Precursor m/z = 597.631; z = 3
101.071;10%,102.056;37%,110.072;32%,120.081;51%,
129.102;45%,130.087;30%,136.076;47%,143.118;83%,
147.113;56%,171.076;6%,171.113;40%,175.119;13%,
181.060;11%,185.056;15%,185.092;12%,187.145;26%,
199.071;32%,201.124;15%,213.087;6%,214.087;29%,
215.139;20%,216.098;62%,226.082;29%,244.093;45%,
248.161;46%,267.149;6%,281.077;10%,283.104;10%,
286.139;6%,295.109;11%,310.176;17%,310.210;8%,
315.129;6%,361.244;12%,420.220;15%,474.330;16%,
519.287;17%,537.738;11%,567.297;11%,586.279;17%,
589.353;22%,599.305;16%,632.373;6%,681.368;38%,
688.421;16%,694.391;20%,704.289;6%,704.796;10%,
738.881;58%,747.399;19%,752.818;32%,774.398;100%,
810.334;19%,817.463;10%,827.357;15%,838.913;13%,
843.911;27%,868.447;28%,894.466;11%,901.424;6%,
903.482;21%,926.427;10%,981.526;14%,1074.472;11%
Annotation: y1 +K 147.113; y2 +T 248.161; y3 +L 361.244; y4 +L 474.330; y5 +D 589.353; y6 +V 688.421; y7 +E 817.463; y12++ 681.368; y13++ +N[Deamidated] 738.881; y14++ +A 774.398; y15++ +E 838.913; b2 +NE 244.093; b3 +A 315.129; y1-H2O 129.102; y1-NH3 130.087; b2-H2O 226.082; a2 216.098; immonium E 102.056
What it could be:
* NEAN[Deamidated]GRETTEVDLLTK, high
PTMs: deamidation on N4
Formula: C73H123N21O31
Calculated mass: 1789.8694 Da
Matched intensity: 43%
Backbone bonds with an ion: 11 of 15
From protein: ATP-binding cassette sub-family F member 2 (ABCF2, Q9UG63)
Protein positions: 43-58
Species: Homo sapiens
Residues whose order the peaks leave open: G5-T9

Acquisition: The origin of the sample is Homo sapiens. Conditions of this sample: material: cell line; strain: TOV112DR. The protease here was trypsin. Fragmented by HCD.